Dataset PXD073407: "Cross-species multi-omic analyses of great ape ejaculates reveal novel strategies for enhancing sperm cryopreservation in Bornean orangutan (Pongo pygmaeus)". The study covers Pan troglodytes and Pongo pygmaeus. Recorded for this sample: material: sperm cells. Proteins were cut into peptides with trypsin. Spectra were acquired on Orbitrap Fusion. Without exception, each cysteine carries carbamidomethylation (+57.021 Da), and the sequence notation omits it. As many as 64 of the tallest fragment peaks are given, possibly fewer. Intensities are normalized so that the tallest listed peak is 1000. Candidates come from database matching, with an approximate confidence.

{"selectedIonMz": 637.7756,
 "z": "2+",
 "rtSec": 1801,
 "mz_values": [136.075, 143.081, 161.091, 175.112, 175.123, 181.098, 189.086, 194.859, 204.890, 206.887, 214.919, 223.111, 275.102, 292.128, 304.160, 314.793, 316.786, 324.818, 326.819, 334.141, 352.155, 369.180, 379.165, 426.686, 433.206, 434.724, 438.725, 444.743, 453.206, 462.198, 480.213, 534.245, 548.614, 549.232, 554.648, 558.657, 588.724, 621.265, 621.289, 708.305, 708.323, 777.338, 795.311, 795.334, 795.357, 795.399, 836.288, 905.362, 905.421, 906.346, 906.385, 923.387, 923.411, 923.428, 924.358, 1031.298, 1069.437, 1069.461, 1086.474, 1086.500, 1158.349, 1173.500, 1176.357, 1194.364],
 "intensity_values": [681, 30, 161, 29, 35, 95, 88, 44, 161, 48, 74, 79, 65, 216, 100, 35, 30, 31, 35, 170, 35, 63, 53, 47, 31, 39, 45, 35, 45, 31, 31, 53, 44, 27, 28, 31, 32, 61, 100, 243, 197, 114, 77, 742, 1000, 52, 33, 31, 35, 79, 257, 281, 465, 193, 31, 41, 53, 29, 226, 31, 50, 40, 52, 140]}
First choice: TSYQSSSTEER
Certainty: very high
Runners-up: none
Monoisotopic mass: 1273.5422 Da
Precursor error: -4.4 ppm
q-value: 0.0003
Neutral mass: 1273.537 Da
Stretches of unproven order: E10-R11
Peak labels: y2 304.160, y3 433.206, y4 534.245, y5 621.289, y6 708.323, y7 795.357, y8 923.411, y8++ 462.198, y9 1086.474, y10 1173.500, b2 189.086, b3 352.155, b4 480.213, y7-H2O 777.338, y8-NH3 906.385, y8-H2O++ 453.206, y9-NH3 1069.437, b3-H2O 334.141, b5-H2O 549.232, a2 161.091, internal YQ 292.128, internal SYQ 379.165, immonium Y 136.075